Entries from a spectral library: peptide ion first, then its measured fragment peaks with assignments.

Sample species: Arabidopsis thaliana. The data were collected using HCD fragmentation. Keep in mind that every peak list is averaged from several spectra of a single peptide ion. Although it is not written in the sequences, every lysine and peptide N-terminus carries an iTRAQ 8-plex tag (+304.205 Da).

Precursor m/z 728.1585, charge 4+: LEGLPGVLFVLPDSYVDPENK
106.692 29
106.725 18
109.470 33
136.076 36 immonium Y
155.081 19 int PG
199.108 16
201.184 23
213.087 42 int PD
219.193 18
226.156 13 y1²⁺
282.108 16 int PDS-H2O
300.118 36 int PDS
418.296 31 b1
451.314 29 y1
547.339 19 b2
565.359 25 y2
604.357 56 b3
689.447 30 a4
717.440 100 b4
791.453 50 y4
871.520 54 b6
906.464 14 y5
970.583 49 b7
1083.661 24 b8
How sure: 0.99

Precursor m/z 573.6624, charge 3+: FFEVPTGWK
102.055 13 immonium E
129.102 5
130.064 7
132.080 9
139.086 7
141.093 13
143.100 13
145.101 15
147.109 8
149.116 6
159.091 48 immonium W
170.060 5
171.112 27 int PT-CO
181.097 10 int PT-H2O
187.086 5
199.107 10 int PT
201.184 40
203.183 23
205.190 12
215.121 6
216.113 6
219.194 23
221.194 12
223.200 8
238.118 15 int PTG-H2O
256.129 6 int PTG
277.119 6 int FE
305.210 13 cleaved tag
310.687 5 y2-NH3²⁺
424.282 23 a1
451.312 51 y1
452.278 100 b1
571.350 25 a2
599.345 47 b2
637.394 7 y2
694.414 16 y3
700.394 22 a3
728.387 73 b3
795.461 11 y4
799.467 4 a4
827.460 8 b4
How sure: 0.99

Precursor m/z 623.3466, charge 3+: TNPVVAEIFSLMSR
169.133 11
171.112 6 int VA
175.119 10 y1
201.087 8 int AE
245.123 6 y2-NH3
330.181 9
344.717 7
358.711 6
388.247 8
406.254 7 b1
502.290 8 b2-H2O
520.299 100 b2
593.308 10 y5
716.422 13 b4
740.376 12 y6
853.457 7 y7
How sure: 0.99

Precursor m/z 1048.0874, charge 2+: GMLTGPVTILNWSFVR
159.091 8 immonium W
169.133 11
175.118 30 y1
201.184 22
203.183 16
254.150 8 int GPV
257.160 7 y2-NH3
280.165 13 int PVT-H2O
298.175 11 int PVT
327.201 8
337.186 11
355.197 10 int TGPV
362.230 100 b1
417.270 7
450.271 8
465.275 49 a2
493.269 68 b2
508.287 12 y4
578.358 16 a3
606.353 24 b3
689.393 8 b4-H2O
694.367 12 y5
707.399 10 b4
764.419 17 b5
791.379 9 y6-NH3
808.408 9 y6
921.494 11 y7
1043.585 8 b8-H2O
1388.766 11 y12
How sure: 0.99